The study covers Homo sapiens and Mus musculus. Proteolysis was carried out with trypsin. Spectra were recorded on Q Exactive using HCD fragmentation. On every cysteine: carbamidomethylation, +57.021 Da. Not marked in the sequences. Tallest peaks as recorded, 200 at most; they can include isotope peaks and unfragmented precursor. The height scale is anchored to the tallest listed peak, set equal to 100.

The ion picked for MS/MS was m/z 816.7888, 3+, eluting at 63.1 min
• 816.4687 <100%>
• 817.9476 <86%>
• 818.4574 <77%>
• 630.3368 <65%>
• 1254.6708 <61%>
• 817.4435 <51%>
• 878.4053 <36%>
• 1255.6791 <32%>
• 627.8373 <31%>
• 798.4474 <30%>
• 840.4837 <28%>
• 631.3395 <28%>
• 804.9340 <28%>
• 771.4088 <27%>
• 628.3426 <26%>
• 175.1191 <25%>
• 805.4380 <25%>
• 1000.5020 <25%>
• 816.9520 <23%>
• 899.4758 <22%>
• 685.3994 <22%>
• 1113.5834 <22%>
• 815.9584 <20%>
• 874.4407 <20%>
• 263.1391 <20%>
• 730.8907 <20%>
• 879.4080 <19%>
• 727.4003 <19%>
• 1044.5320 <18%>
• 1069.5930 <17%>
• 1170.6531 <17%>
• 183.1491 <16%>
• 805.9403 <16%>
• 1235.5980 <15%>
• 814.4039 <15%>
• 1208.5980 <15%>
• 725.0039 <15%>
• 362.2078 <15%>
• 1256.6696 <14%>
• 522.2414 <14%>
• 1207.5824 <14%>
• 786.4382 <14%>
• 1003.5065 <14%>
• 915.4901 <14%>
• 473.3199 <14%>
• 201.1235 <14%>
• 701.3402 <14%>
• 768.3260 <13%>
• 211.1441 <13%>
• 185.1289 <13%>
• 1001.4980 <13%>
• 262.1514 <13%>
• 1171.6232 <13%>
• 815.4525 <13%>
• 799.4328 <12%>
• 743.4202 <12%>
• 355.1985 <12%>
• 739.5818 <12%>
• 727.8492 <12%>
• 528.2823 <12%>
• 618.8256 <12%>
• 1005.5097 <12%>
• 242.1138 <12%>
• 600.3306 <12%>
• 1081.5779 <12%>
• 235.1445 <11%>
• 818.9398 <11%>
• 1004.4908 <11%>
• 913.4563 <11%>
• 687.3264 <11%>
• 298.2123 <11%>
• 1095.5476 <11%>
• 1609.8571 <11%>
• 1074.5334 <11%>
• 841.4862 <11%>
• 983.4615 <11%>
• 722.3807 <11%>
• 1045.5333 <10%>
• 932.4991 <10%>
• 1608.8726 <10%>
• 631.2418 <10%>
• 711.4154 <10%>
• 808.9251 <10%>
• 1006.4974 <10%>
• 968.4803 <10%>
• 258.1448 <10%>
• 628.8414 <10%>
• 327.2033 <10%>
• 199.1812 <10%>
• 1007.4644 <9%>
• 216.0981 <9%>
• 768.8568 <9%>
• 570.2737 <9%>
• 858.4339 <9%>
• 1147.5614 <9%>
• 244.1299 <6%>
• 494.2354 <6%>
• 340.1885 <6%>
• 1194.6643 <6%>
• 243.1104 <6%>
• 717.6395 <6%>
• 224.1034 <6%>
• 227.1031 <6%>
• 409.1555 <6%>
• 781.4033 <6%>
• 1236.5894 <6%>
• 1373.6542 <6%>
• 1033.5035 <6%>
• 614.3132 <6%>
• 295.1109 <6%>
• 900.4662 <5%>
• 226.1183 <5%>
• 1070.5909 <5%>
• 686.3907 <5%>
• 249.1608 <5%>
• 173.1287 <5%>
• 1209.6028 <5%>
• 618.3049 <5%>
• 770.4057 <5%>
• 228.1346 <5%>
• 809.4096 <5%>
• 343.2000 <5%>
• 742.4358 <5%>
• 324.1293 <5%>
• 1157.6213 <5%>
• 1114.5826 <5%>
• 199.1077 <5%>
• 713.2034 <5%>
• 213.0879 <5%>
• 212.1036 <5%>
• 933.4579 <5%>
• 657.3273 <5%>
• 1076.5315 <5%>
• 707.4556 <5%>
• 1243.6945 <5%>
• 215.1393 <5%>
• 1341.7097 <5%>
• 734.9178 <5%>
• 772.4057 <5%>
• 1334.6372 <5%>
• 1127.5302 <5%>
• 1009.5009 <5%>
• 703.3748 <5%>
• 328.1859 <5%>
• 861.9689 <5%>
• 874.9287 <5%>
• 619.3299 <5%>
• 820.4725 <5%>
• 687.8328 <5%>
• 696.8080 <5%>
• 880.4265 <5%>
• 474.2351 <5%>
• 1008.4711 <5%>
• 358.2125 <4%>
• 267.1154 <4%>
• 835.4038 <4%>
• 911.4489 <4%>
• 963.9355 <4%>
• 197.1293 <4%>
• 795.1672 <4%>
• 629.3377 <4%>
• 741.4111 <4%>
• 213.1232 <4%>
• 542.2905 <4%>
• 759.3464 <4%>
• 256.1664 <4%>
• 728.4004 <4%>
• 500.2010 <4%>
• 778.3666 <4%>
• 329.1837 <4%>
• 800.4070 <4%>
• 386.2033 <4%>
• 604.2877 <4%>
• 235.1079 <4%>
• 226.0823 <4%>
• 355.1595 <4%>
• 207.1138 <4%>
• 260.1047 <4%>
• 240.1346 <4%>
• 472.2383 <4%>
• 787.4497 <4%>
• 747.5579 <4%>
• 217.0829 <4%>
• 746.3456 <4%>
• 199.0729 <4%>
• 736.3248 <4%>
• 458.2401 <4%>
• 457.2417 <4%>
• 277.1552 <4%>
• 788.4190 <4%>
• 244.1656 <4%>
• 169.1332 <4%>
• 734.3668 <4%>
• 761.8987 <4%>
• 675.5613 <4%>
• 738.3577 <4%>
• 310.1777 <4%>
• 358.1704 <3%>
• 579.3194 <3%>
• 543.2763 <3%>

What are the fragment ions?
175.1191 y1+, 473.3199 y4+, 685.3994 y6+, 915.4901 y8+, 1044.5320 y9+, 1157.6213 y10+, 1254.6708 y11+, 627.8373 y11++, 1608.8726 y15+, 804.9340 y15++, 343.2000 b3+, 472.2383 b4+, 543.2763 b5+, 614.3132 b6+, 727.4003 b7+, 840.4837 b8+, 1194.6643 b12+, 263.1391 b5-H2O++, 355.1985 b7-H2O++, 224.1034 int(PSG-H2O), 240.1346 int(SGL-H2O), 242.1138 int(PSG), 256.1664 int(AAL), 258.1448 int(SGL), 298.2123 int(ALL), 329.1837 int(KEA), 340.1885 int(PLE), 570.2737 int(PLEET), 628.3426 y11++ iso1, 628.8414 y11++ iso2, 629.3377 y11++ iso3, 728.4004 b7+ iso1, 805.4380 y15++ iso1, 805.9403 y15++ iso2, 841.4862 b8+ iso1, 1045.5333 y9+ iso1, 1255.6791 y11+ iso1

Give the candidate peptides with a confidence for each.
#1 VDKEAALLPSGLPLEETPDGKLR, 90%

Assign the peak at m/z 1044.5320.
The signal at m/z 1044.5320 is annotated y9+: the last 9 residues (EETPDGKLR), charge 1+.

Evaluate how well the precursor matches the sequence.
The m/z calculates to 816.7830, so the error is +7.1 ppm.